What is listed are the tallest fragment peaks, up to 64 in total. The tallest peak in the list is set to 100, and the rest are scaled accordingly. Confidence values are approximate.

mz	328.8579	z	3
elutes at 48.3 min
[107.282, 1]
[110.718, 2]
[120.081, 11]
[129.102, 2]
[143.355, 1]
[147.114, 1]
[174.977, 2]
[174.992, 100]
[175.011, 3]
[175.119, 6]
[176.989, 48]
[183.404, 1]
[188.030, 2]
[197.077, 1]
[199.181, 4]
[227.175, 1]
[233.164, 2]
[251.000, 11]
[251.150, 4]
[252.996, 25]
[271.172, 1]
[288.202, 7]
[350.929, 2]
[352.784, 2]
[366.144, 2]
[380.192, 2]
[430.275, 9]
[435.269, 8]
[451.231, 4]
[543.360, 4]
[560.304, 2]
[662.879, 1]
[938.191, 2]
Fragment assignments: immonium F = 120.081, y(1) = 175.119, b(2) = 251.150, y(2)-NH3 = 271.172, y(2) = 288.202, b(3) = 380.192, y(3) = 435.269, b(4) = 451.231
First choice: LHEAVFLR
P(correct): 0.99
Mods: none
Elemental formula: C46H73N13O11
Mass error: -3.4 ppm
Intensity explained: 16%
Bond coverage: 6 of 7
Neutral mass: 983.552 Da

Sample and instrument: The specimen is from Cricetulus griseus. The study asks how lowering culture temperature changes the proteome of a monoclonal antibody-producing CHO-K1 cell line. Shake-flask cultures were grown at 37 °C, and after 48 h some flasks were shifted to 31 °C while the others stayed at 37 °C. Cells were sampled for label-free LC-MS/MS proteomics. Experimental condition: strain: CHO-K1 (monoclonal antibody producing); material: cells; medium: SFM-II; treatment: 37 °C (no shift). Peptides were generated by digestion with trypsin. Data were collected with HCD fragmentation on Orbitrap Eclipse.